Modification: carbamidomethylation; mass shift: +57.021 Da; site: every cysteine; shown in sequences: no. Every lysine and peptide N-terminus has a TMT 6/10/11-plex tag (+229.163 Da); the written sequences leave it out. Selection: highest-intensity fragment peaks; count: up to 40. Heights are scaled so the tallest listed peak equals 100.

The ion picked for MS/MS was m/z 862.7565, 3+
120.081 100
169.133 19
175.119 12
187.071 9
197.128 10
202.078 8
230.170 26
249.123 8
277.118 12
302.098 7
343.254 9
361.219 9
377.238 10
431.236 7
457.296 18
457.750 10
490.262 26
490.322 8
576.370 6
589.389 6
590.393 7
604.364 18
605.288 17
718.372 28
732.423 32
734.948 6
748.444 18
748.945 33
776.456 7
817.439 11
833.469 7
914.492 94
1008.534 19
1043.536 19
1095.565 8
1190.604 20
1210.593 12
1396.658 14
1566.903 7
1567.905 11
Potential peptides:
1. INFQEFSDGEFEPVLDESVR (confidence 99%)
Modified residues: only the fixed ones
Elemental formula: C113[13C]4H173N26[15N]O39
Explained intensity: 81%
Cleavages seen: 16 of 19
Observed mass: 2585.248 Da
Fragment annotation: 175.119 = y1 +R, 361.219 = y3 +SV, 490.262 = y4 +E, 605.288 = y5 +D, 718.372 = y6 +L, 817.439 = y7 +V, 914.492 = y8 +P, 457.750 = y8++, 1043.536 = y9 +E, 1190.604 = y10 +F, 343.254 = b1 +I, 457.296 = b2 +N, 604.364 = b3 +F, 732.423 = b4 +Q, 1008.534 = b6 +EF, 1095.565 = b7 +S, 1210.593 = b8 +D, 1396.658 = b10 +GE, 576.370 = a3, 169.133 = internal PV-CO, 187.071 = internal GE, 197.128 = internal PV, 249.123 = internal EF-CO, 277.118 = internal EF, 302.098 = internal DGE, 120.081 = immonium F, 230.170 = whole tag

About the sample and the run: Species of origin: Chryseobacterium sp. P567. Sample conditions: strain: WX1; material: cells; time: 24 h; medium: doxycycline degradation medium. Enzyme: trypsin. Which instrument and fragmentation? Orbitrap Exploris 480 and HCD.